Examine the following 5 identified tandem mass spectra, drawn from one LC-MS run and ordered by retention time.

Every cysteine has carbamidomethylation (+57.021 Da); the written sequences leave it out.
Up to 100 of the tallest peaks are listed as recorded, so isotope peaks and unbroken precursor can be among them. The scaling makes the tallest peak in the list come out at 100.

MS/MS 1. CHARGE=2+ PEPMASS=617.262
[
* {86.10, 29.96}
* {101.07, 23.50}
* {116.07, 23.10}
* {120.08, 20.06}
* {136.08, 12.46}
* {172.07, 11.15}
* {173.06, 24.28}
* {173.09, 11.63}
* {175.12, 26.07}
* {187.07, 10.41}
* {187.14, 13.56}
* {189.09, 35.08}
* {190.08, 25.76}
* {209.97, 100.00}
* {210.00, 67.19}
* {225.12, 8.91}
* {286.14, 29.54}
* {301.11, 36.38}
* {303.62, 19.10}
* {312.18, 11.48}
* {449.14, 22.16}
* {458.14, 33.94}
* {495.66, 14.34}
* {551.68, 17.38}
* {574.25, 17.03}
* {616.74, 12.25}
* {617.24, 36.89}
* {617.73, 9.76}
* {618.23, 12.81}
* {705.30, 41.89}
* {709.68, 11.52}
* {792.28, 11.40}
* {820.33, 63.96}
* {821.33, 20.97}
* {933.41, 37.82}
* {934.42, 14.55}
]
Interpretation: DGQLDMMMHR (confidence 99%)
Calculated monoisotopic mass: 1232.5100 Da; Protein's organism: Dictyostelium discoideum
Annotation:
y1	175.12
y2	312.18
y4	574.25
y5	705.30
y6	820.33
y7	933.41
b2	173.06
b3	301.11
imm. L/I	86.10
imm. Q	101.07
y6 M+1	821.33
y7 M+1	934.42

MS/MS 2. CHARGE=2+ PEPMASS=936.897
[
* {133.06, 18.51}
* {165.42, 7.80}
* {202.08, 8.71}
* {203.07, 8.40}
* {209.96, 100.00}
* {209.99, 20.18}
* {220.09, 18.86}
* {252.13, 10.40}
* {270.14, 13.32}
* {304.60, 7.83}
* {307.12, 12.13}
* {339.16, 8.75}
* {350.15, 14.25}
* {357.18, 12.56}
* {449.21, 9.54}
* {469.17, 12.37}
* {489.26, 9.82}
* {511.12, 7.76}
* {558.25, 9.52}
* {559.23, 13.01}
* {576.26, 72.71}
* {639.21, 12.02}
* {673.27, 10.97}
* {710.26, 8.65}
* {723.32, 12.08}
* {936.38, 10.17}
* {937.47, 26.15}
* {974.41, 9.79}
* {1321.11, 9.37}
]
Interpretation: NNNCGIATM[Oxidation]ASFPTASSN (confidence 90%)
Calculated monoisotopic mass: 1871.7778 Da; Protein's organism: Dictyostelium discoideum
Annotation:
y1	133.06
y2	220.09
y3	307.12
y6	576.26
b6	673.27
y2-H2O	202.08
y2-NH3	203.07
y6-H2O	558.25
internal-PTA-H2O	252.13
internal-PTA	270.14
internal-PTAS	357.18

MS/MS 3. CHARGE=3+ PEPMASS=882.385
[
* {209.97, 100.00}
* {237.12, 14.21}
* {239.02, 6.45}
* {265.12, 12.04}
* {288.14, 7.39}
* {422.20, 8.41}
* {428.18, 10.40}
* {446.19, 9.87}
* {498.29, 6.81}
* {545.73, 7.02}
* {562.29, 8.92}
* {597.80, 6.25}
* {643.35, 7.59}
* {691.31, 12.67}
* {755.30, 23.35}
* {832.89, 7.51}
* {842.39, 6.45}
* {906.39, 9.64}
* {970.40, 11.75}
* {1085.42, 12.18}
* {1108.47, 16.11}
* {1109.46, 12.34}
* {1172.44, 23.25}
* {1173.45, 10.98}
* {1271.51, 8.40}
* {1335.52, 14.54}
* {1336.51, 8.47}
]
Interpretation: YTTTLVTDQTWYSDSQGM[Oxidation]EM[Oxidation]QK (confidence 90%)
Calculated monoisotopic mass: 2644.1309 Da; Protein's organism: Dictyostelium discoideum
Annotation:
y3	422.20
y6	755.30
y8	970.40
y9	1085.42
y10	1172.44
y11	1335.52
b2	265.12
y6-CH4SO	691.31
y8-CH4SO	906.39
y11-CH4SO	1271.51
b5-H2O	562.29
a2	237.12
internal-TDQT	446.19
y10 M+1	1173.45
y11 M+1	1336.51

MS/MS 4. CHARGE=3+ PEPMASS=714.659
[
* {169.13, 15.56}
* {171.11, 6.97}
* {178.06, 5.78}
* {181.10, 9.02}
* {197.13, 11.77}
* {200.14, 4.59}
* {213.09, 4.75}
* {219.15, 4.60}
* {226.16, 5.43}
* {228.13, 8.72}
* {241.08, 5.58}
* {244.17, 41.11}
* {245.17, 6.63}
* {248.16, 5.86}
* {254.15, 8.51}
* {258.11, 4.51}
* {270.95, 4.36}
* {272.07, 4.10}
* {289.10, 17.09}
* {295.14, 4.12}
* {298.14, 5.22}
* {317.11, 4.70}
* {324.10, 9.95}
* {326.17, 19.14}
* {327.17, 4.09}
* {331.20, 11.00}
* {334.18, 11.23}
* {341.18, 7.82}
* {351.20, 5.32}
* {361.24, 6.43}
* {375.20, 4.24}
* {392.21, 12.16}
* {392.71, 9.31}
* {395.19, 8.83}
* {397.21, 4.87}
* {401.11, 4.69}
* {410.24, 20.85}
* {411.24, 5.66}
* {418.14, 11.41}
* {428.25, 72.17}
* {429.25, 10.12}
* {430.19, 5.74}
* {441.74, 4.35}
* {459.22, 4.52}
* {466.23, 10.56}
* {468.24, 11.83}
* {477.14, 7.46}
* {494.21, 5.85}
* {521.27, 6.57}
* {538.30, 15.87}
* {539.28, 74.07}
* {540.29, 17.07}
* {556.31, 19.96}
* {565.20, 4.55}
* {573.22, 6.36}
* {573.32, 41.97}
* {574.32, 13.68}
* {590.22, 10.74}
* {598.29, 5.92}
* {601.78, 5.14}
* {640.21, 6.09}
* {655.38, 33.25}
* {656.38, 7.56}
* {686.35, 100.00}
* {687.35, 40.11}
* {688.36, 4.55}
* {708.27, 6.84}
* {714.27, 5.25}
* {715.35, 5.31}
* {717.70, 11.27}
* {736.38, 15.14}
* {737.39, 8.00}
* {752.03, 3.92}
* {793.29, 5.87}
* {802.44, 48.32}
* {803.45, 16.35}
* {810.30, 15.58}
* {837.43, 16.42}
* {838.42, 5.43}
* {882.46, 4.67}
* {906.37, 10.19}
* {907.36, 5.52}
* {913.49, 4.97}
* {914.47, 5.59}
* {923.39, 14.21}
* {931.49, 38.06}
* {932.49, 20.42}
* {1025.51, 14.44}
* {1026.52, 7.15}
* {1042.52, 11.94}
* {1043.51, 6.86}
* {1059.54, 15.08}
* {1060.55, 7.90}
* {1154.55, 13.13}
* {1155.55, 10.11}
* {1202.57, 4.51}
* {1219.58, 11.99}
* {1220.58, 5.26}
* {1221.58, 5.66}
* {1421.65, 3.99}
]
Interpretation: GLYCSDNICQEFVQPSPK (confidence 99%)
Calculated monoisotopic mass: 2140.9558 Da; Protein's organism: Dictyostelium discoideum
Annotation:
y2	244.17
y3	331.20
y4	428.25
y5	556.31
y6	655.38
y7	802.44
y8	931.49
y9	1059.54
y10	1219.58
b2	171.11
b3	334.18
b4	494.21
b7	810.30
b8	923.39
y2-H2O	226.16
y4-H2O	410.24
y5-H2O	538.30
y5-NH3	539.28
y8-H2O	913.49
y8-NH3	914.47
y9-NH3	1042.52
y9-H2O^2+	521.27
y10-NH3	1202.57
y10-NH3^2+	601.78
b7-NH3	793.29
b8-NH3	906.37
internal-NI-CO	200.14
internal-NI	228.13
internal-QE	258.11
internal-CQ	289.10
internal-SDN	317.11
internal-YC	324.10
internal-FVQ	375.20
internal-CQE	418.14
internal-CSDN	477.14
y2 M+1	245.17
y4-H2O M+1	411.24
y4 M+1	429.25
y5-NH3 M+1	540.29
y6 M+1	656.38
y7 M+1	803.45
y8 M+1	932.49
y9 M+1	1060.55
y10 M+1	1220.58
y10 M+2	1221.58

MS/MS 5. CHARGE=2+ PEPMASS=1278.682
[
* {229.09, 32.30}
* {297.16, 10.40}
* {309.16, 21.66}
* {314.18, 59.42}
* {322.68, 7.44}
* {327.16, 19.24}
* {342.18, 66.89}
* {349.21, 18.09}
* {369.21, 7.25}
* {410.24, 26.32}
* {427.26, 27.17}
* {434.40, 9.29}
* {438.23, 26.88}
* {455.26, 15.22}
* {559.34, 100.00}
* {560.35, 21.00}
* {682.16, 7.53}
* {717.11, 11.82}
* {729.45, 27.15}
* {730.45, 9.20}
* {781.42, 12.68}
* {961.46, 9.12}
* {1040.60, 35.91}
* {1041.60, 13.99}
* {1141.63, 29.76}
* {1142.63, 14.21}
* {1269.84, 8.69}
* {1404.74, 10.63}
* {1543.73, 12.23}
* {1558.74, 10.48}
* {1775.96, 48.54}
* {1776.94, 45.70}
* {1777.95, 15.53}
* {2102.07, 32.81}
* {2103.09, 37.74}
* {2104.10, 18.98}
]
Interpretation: GGNIIPTQPTSSYVTPVDGIPITTK (confidence 90%)
Calculated monoisotopic mass: 2555.3483 Da; Protein's organism: Dictyostelium discoideum
Annotation:
y3	349.21
y5	559.34
y7	729.45
y10	1040.60
y11	1141.63
y17	1775.96
y20	2102.07
b3	229.09
b4	342.18
b5	455.26
b8	781.42
b5-NH3	438.23
a4	314.18
a5	427.26
internal-PTQ-H2O	309.16
internal-PTQ	327.16
y5 M+1	560.35
y7 M+1	730.45
y10 M+1	1041.60
y11 M+1	1142.63
y20 M+1	2103.09
y20 M+2	2104.10

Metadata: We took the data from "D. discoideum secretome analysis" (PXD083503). Organism(s): Dictyostelium discoideum. The study asks which proteins starved Dictyostelium discoideum amoebae secrete, to list candidate bacteriolytic effectors acting against Pseudomonas aeruginosa. Secreted proteins from a cell-free supernatant of starved cells were identified by LC-MS/MS in a single run. The sample: material: culture supernatant (secretome); treatment: starvation; time: 6 h; medium: phosphate buffer-sorbitol with 100 µM CaCl2. The peptides result from digestion with trypsin. Acquisition instrument: Q Exactive.